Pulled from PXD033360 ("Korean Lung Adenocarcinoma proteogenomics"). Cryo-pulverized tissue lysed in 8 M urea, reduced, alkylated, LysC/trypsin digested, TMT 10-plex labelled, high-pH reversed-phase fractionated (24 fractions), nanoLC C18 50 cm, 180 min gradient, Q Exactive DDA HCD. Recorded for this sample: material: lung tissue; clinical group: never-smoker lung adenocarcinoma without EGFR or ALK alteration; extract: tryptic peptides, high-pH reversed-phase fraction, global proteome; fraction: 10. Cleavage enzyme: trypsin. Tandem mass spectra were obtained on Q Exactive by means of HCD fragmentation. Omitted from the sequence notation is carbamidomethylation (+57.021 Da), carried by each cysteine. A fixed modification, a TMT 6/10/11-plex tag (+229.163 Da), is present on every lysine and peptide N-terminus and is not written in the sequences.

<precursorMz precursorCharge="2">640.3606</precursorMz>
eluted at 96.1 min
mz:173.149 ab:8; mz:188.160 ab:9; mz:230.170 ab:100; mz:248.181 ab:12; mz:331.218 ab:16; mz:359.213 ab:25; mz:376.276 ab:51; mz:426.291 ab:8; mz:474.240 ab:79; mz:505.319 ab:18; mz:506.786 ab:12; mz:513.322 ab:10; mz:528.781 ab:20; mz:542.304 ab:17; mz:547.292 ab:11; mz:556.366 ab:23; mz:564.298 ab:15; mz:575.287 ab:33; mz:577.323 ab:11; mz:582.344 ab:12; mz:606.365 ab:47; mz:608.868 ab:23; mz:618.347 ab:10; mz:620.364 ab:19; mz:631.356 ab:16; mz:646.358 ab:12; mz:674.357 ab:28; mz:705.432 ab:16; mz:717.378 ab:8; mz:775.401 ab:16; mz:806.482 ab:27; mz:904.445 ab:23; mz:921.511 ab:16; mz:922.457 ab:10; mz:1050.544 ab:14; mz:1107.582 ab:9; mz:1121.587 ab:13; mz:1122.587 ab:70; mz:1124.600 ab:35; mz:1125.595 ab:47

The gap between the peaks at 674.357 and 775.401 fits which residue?
The distance between the peaks is 101.044, which fits the residue mass of threonine (T), 101.048.

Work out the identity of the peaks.
  376.28 y1+ +K
  505.32 y2+ +E
  606.37 y3+ +T
  705.43 y4+ +V
  806.48 y5+ +T
  921.51 y6+ +D
  359.21 b1+ +E
  474.24 b2+ +D
  575.29 b3+ +T
  674.36 b4+ +V
  775.40 b5+ +T
  904.45 b6+ +E
  331.22 a1+
  547.29 a3+
  646.36 a4+
  631.36 precursor-H2O++
  230.17 tag ion

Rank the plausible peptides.
EDTVTEK
Estimated probability: 0.99

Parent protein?
Ubiquitin-conjugating enzyme E2 variant 3 (UEVLD, Q8IX04), residues 448 to 454.

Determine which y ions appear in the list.
y1, y2, y3, y4, y5 and y6.